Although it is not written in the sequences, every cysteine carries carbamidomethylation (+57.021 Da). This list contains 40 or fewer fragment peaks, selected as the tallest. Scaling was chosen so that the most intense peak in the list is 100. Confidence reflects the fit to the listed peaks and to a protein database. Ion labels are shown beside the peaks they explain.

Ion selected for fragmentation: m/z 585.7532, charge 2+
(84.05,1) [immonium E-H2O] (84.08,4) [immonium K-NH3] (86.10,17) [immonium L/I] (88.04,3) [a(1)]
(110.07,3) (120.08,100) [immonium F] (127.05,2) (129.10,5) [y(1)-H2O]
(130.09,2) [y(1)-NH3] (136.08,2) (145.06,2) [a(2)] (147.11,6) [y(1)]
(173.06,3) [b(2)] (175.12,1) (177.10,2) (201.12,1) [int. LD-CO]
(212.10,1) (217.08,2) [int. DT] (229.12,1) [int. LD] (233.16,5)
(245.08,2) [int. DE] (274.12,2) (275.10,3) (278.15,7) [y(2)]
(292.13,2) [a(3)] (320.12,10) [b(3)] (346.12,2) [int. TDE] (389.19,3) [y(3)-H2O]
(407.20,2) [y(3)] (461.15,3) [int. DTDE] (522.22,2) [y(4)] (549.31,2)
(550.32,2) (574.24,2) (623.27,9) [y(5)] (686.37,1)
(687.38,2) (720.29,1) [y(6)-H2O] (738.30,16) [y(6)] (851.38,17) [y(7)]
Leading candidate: DGFLDTDEMK 0.99
Chemical formula: C49H75N11O20S; Explained intensity: 88%; Cleavages seen: 8 of 9; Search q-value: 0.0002; Residues the ladder does not order: D1-G2

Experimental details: Enzyme: trypsin. The instrument in this experiment was Q Exactive.